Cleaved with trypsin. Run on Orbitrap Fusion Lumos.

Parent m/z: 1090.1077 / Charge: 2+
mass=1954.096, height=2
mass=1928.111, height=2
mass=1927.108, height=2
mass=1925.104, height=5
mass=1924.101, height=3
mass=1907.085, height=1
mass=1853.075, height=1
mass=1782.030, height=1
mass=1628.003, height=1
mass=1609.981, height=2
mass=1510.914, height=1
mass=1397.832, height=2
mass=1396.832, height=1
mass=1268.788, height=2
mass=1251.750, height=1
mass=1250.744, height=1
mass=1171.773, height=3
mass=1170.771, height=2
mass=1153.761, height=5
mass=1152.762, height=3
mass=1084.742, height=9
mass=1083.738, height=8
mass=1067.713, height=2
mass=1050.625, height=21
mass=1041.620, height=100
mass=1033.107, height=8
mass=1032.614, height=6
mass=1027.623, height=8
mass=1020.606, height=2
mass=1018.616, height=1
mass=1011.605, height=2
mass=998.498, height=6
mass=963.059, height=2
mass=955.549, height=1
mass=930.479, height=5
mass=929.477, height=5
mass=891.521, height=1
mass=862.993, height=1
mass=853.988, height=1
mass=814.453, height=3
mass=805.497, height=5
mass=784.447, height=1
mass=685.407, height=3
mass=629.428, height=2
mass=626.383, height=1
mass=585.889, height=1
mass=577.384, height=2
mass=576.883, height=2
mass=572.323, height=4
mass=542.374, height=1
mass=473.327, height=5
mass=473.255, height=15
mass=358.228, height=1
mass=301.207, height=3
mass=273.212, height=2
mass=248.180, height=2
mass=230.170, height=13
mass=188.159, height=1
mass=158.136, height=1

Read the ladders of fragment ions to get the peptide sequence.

The precursor ion (m/z 1090.1077, charge 2+) has a neutral mass of 2178.201 Da.

y ladder as read from the C-terminus, with water plus a proton (19.018) as the base:
y2 473.327: +454.309 = maybe K(+229.16) + P; order not shown
y3 629.428: +156.101 = R
y5 1083.738: +454.310 = maybe K(+229.16) + P; order not shown
y6 1250.744: +167.006 = S(+79.97)
Remaining mass between the last y ion and MH+: 928.46 = a gap, not read here

b series from the N-terminal end, starting value H+ (1.007):
b1 301.207: +300.200 = A with the terminal +229.16
b2 358.228: +57.021 = G
b3 473.255: +115.027 = D
b4 572.323: +99.068 = V
b5 685.407: +113.084 = L/I
b6 814.453: +129.046 = E
b7 929.477: +115.024 = D

That gives [TMT6plex]-AGDVLEDS[Phospho]<gap 454.310>R<gap 454.309>; these steps do not settle the rest. Each L may be isoleucine.

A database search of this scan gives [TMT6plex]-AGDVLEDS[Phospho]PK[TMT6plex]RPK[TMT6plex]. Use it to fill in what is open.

454.310: PK[TMT6plex], 454.311 by calculation
454.309: PK[TMT6plex], 454.311 by calculation
The whole peptide comes to 2178.202 Da, against 2178.201 measured.

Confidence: confident, 99%
What each peak is: {"y2": 473.327, "y3": 629.428, "y5": 1083.738, "y6": 1250.744, "y10²⁺": 853.988, "b1": 301.207, "b2": 358.228, "b3": 473.255, "b4": 572.323, "b5": 685.407, "b6": 814.453, "b7": 929.477, "y6-H3PO4": 1152.762, "y6-H3PO4²⁺": 576.883, "y8-H3PO4": 1396.832, "b8-H3PO4": 998.498, "a1": 273.212, "tag ion": 230.170, "y6-H3PO4²⁺+i": 577.384, "b7+i": 930.479, "y5+i": 1084.742, "y6-H3PO4+i": 1153.761, "y6+i": 1251.750, "y8-H3PO4+i": 1397.832}